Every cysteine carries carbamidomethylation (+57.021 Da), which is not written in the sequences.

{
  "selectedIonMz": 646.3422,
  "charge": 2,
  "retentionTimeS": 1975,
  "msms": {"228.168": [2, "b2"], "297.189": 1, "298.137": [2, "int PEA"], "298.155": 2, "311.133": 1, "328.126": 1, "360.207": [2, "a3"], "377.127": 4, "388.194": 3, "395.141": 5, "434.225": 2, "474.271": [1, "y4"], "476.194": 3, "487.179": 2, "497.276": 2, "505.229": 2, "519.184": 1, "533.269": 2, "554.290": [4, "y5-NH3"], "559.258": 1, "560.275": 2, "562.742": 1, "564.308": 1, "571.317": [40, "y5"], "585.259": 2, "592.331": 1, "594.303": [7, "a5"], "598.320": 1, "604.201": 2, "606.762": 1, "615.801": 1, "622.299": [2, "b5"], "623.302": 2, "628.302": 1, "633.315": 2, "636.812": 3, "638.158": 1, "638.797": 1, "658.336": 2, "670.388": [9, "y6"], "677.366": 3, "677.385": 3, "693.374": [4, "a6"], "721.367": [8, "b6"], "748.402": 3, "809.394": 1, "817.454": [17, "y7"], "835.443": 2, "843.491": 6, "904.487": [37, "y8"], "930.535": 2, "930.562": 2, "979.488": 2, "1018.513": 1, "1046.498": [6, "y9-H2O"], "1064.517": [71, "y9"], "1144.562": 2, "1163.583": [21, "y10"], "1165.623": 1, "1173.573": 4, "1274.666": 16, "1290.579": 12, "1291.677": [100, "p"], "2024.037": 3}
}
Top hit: KVCSFVPEAVR
Match confidence: near certain
PTMs: only the fixed ones; Mass error: -4.3 ppm; Cleavages seen: 7 of 10; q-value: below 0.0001; Neutral mass: 1290.670 Da; Residues the ladder does not order: E8-R11

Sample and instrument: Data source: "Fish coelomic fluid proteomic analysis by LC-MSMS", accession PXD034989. The sample was digested using trypsin. The peptides were measured on timsTOF Pro.